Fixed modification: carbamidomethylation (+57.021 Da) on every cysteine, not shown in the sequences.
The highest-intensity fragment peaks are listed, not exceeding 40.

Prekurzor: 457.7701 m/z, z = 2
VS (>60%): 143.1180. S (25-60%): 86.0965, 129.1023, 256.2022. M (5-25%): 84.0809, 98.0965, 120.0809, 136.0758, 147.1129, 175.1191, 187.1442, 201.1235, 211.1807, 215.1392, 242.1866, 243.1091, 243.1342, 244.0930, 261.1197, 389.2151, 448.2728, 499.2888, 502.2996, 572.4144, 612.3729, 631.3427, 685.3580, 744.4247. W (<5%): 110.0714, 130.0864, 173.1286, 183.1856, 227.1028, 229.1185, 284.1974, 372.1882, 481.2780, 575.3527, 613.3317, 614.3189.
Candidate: [+42.0106]-KLEINQK, 99%
Calculated mass: 913.5233 Da
Precursor error: +2.6 ppm
Share of listed intensity explained: 69%
Precursor neutral mass: 913.526 Da
Peak identities: [(147.1129, "y1 +K"), (389.2151, "y3 +NQ"), (502.2996, "y4 +I"), (631.3427, "y5 +E"), (744.4247, "y6 +L"), (284.1974, "b2 +[+42.0106]-KL"), (129.1023, "y1-H2O"), (130.0864, "y1-NH3"), (372.1882, "y3-NH3"), (613.3317, "y5-H2O"), (614.3189, "y5-NH3"), (143.1180, "a1"), (256.2022, "a2"), (215.1392, "internal-LE-CO"), (243.1091, "internal-NQ"), (243.1342, "internal-LE"), (84.0809, "Imm-K-NH3"), (86.0965, "Imm-L/I")]

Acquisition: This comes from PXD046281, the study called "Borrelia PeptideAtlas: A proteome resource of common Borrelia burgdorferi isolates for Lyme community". The sample derives from Borreliella burgdorferi.